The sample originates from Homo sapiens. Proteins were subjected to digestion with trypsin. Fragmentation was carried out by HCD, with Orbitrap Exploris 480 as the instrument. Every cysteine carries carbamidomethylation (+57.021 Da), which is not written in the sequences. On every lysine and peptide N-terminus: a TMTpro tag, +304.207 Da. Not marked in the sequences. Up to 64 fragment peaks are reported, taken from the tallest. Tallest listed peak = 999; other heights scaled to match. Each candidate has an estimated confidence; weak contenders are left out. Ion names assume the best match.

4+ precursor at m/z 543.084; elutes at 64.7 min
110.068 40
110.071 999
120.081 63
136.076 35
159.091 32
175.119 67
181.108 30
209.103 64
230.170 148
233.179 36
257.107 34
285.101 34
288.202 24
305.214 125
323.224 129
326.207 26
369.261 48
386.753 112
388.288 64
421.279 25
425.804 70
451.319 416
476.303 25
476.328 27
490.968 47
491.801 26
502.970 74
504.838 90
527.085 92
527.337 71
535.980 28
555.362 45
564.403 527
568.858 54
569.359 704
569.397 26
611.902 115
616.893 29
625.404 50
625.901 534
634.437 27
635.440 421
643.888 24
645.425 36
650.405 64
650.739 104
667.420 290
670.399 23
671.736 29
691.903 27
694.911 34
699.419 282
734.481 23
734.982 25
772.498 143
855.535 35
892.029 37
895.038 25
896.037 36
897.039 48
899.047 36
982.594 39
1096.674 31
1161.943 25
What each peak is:
* 451.319 = y1
* 564.403 = y2
* 635.440 = y3
* 772.498 = y4
* 386.753 = y4 2+
* 369.261 = b1 2+
* 425.804 = b2 2+
* 476.328 = b3 2+
* 504.838 = b4 2+
* 569.359 = b5 2+
* 625.901 = b6 2+
* 699.419 = b7 2+
* 535.980 = b9 3+
* 855.535 = y5-CH4SO
* 616.893 = b6-H2O 2+
* 527.085 = prec-CH4SO 4+
* 181.108 = HA-CO internal
* 209.103 = HA internal
* 257.107 = M(+15.99)H-CO internal
* 285.101 = M(+15.99)H internal
* 110.071 = imm H
* 305.214 = whole tag
* 527.337 = prec-CH4SO 4+ M+1
Proposed peptide: KITGEIM(+15.99)HALK - 0.99
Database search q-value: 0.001 | From protein: PDZ and LIM domain protein 7 (PDLIM7, Q9NR12) | Protein positions: 347-357 | Protein's organism: Homo sapiens | Residues whose order the peaks leave open: none